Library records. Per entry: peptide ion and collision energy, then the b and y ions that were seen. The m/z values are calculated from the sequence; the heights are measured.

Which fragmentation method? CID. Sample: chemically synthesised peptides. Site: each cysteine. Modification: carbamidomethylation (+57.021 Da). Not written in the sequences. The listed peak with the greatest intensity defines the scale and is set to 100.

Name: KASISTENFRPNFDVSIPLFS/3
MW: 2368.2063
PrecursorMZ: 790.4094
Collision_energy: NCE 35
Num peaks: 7
253.118 5 y2+
463.255 61 y4+
746.881 5 b13++
853.928 7 b15++
897.444 9 b16++
953.987 86 b17++
1059.055 100 b19++

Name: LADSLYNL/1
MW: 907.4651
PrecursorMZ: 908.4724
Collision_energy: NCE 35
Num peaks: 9
300.155 3 b3+
387.187 9 b4+
409.208 7 y3+
500.271 36 b5+
522.292 9 y4+
663.335 100 b6+
724.351 3 y6+
777.378 67 b7+
795.388 7 y7+

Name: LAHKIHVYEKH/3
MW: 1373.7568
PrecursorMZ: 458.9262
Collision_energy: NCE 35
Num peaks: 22
156.077 20 y1+
185.128 1 b2+
284.172 2 y2+
322.187 4 b3+
338.177 3 y5++
350.716 5 b6++
400.250 10 b7++
406.706 2 y6++
413.214 2 y3+
450.282 6 b4+
527.296 8 y8++
546.303 18 b9++
563.366 4 b5+
576.278 6 y4+
595.825 26 y9++
610.351 100 b10++
631.344 3 y10++
675.346 2 y5+
700.425 4 b6+
799.494 2 b7+
962.557 2 b8+
1091.600 3 b9+

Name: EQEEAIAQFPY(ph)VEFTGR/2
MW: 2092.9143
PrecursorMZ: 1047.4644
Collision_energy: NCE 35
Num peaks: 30
333.188 1 y3+
387.151 3 b3+
480.257 8 y4+
516.194 2 b4+
524.729 2 y8++
587.231 5 b5+
609.299 7 y5+
700.315 12 b6+
708.367 5 y6+
754.353 4 y12++
771.352 12 b7+
789.871 2 y13++
854.393 6 y14++
899.411 29 b8+
918.914 5 y15++
951.397 7 y7+
982.943 3 y16++
1143.532 2 b10+
1195.518 100 y9+
1323.577 6 y10+
1386.561 1 b11+
1394.614 62 y11+
1485.630 4 b12+
1507.698 11 y12+
1578.735 6 y13+
1614.672 4 b13+
1707.778 1 y14+
1761.741 2 b14+
1862.788 2 b15+
1919.810 1 b16+